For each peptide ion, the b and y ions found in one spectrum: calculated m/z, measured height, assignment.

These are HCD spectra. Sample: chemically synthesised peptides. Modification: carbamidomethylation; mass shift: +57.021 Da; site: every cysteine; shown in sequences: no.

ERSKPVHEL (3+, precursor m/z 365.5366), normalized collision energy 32
132.102 48 y1
286.151 32 b2
297.666 25 y5^2+
373.183 21 b3
398.203 52 y3
417.733 100 b7^2+
482.254 11 b8^2+
497.272 20 y4
501.278 41 b4
594.325 27 y5
697.399 20 b6

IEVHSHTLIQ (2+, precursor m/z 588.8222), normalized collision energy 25
147.076 23 y1
243.134 28 b2
260.160 14 y2
342.202 2 b3
373.245 1 y3
402.704 19 b7^2+
459.246 100 b8^2+
467.759 6 y8^2+
479.261 4 b4
515.788 88 b9^2+
532.280 2 y9^2+
698.383 3 y6
703.352 5 b6
804.400 14 b7
835.442 6 y7
917.484 52 b8
934.510 8 y8
1030.568 29 b9

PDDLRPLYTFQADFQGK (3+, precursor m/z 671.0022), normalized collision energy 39
147.113 29 y1
204.134 100 y2
213.087 29 b2
240.134 3 y4^2+
299.153 13 b5^2+
328.114 38 b3
332.193 40 y3
347.680 20 b6^2+
404.222 27 b7^2+
441.198 6 b4
470.730 1 y8^2+
479.261 59 y4
485.753 13 b8^2+
536.277 11 b9^2+
594.288 29 y5
597.299 43 b5
609.811 1 b10^2+
665.325 49 y6
673.841 1 b11^2+
694.352 4 b6
793.384 11 y7
807.436 38 b7
842.446 6 y14^2+
899.960 1 y15^2+
940.452 8 y8
957.473 8 y16^2+
970.499 26 b8
1041.500 3 y9
1071.547 19 b9
1218.615 7 b10
1346.674 2 b11
1414.700 1 y12
1532.738 2 b13

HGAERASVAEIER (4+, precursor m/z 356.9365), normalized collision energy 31
175.119 100 y1
195.088 17 b2
209.126 6 y3^2+
266.125 2 b3
276.138 5 b5^2+
304.162 83 y2
311.656 9 b6^2+
355.172 99 b7^2+
404.707 76 b8^2+
417.246 80 y3
440.225 64 b9^2+
504.746 20 b10^2+
546.288 31 y4
617.325 7 y5
709.338 18 b7
808.406 6 b8
879.443 4 b9

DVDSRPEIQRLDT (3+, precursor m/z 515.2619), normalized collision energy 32
120.066 1 y1
215.103 6 b2
330.130 1 b3
486.261 1 y8^2+
504.278 1 y4
564.312 1 y9^2+
607.828 42 y10^2+
632.336 3 y5
665.341 100 y11^2+
712.860 1 b12^2+
714.876 1 y12^2+
745.420 2 y6
799.358 1 b7
971.516 6 y8

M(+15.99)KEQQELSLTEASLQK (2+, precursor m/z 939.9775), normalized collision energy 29
147.113 14 y1
275.171 53 y2
276.138 77 b2
388.255 13 y3
405.180 54 b3
475.287 62 y4
533.239 11 b4
546.325 45 y5
661.297 26 b5
675.367 32 y6
776.415 55 y7
790.340 26 b6
889.499 29 y8
903.424 27 b7
976.531 100 y9
1089.615 55 y10
1103.540 12 b9
1218.658 58 y11
1346.716 37 y12
1404.667 11 b12
1474.775 39 y13
1603.817 35 y14

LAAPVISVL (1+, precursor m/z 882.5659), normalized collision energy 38
132.102 3 y1
185.128 100 b2
231.170 26 y2
256.166 64 b3
318.202 5 y3
353.218 99 b4
431.286 5 y4
452.287 50 b5
565.371 8 b6
627.408 6 y6
652.403 2 b7

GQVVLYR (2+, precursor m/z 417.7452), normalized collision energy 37
175.119 70 y1
186.087 100 b2
285.156 9 b3
338.182 27 y2
451.266 57 y3
550.335 90 y4
649.403 77 y5

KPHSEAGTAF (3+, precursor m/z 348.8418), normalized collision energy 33
166.086 100 y1
226.155 11 b2
237.123 4 y2
325.666 5 b6^2+
363.214 8 b3
579.289 7 b5
650.326 5 b6
707.347 15 b7
808.395 5 b8

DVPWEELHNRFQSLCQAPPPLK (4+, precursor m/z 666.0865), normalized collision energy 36
147.113 36 y1
215.103 20 b2
227.655 2 y4^2+
260.197 8 y2
276.181 18 y5^2+
312.155 3 b3
357.250 20 y3
454.302 55 y4
455.744 4 y8^2+
551.355 100 y5
622.392 16 y6
704.330 11 b17^3+
750.451 6 y7
771.417 3 y13^2+
776.371 3 b12^2+
784.064 7 y19^3+
816.414 30 y20^3+
828.438 6 y14^2+
896.967 8 y15^2+
910.482 4 y8
953.509 4 y16^2+
956.444 4 b15^2+
1018.031 5 y17^2+
1082.552 10 y18^2+
1175.592 4 y19^2+

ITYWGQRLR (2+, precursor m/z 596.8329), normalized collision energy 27
175.119 100 y1
215.139 50 b2
288.203 19 y2
378.202 11 b3
408.235 29 y6^2+
489.767 67 y7^2+
540.291 69 y8^2+
564.282 21 b4
629.384 27 y5
815.464 17 y6
905.463 29 b7
978.527 19 y7
1018.547 53 b8
1079.574 5 y8

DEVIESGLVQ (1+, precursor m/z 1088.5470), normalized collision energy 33
147.076 18 y1
245.077 61 b2
246.145 27 y2
344.145 100 b3
359.229 1 y3
416.250 2 y4
457.229 27 b4
503.282 3 y5
586.272 13 b5
632.325 1 y6
673.304 3 b6
730.325 19 b7
745.409 1 y7
843.409 7 b8
942.478 1 b9

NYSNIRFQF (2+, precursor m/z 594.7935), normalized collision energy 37
166.086 29 y1
278.114 17 b2
365.146 7 b3
597.314 18 y4
710.398 20 y5
748.374 5 b6
824.441 30 y6
895.442 4 b7
911.473 100 y7
1074.537 6 y8

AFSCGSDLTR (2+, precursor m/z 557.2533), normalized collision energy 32
175.119 9 y1
219.113 36 b2
276.167 6 y2
306.145 8 b3
389.251 14 y3
404.685 14 y7^2+
448.201 6 y8^2+
504.278 8 y4
521.735 5 y9^2+
591.310 15 y5
648.331 82 y6
808.362 47 y7
895.394 100 y8
1042.462 2 y9